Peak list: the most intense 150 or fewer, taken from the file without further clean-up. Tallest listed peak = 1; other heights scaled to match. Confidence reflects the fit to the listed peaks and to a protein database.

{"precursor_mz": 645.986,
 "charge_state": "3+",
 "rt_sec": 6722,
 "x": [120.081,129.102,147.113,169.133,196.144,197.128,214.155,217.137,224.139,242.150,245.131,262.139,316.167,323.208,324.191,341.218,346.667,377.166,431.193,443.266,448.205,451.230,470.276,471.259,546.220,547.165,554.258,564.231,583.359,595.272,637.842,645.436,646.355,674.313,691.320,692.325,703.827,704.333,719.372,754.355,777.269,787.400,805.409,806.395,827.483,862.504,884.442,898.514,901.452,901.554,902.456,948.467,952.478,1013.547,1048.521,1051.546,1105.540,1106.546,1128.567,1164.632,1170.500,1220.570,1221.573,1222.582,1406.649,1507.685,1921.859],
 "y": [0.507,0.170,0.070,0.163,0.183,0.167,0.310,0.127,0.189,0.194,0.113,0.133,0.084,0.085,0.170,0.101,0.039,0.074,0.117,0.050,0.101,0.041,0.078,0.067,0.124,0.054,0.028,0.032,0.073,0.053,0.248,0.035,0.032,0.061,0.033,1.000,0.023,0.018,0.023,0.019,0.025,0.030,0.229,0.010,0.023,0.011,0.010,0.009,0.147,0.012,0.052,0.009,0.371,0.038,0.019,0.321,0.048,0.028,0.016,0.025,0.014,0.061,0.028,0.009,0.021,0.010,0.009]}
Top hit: LMALTWDGFPLHYSER
Match confidence: very high
Modified residues: none | Monoisotopic mass: 1934.9349 Da | Share of listed intensity explained: 21% | Cleavages seen: 10 of 15 | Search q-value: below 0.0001 | Residues the ladder does not order: L1-M2, P10-L11, Y13-R16
Assigned peaks: F immonium = 120.081, a2 = 217.137, b2 = 245.131, b3 = 316.167, y7++ = 451.230, y4 = 554.258, y5 = 691.320, y11++ = 703.827, y11++ 13C = 704.333, y12++ = 754.355, y7 = 901.452, y7 13C = 902.456, y8 = 1048.521, y9 = 1105.540, y9 13C = 1106.546, y10 = 1220.570, y10 13C = 1221.573, y10 13C2 = 1222.582, y11 = 1406.649, y12 = 1507.685

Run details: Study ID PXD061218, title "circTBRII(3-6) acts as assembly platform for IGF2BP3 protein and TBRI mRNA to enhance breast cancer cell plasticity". Material from Homo sapiens was analysed. The sample: strain: MDA-MB-231; material: cell lysate; extract: RNA pull-down with biotinylated antisense probe, on-bead tryptic digest. The proteins had been digested by trypsin. Acquired on Orbitrap Exploris 480 with HCD.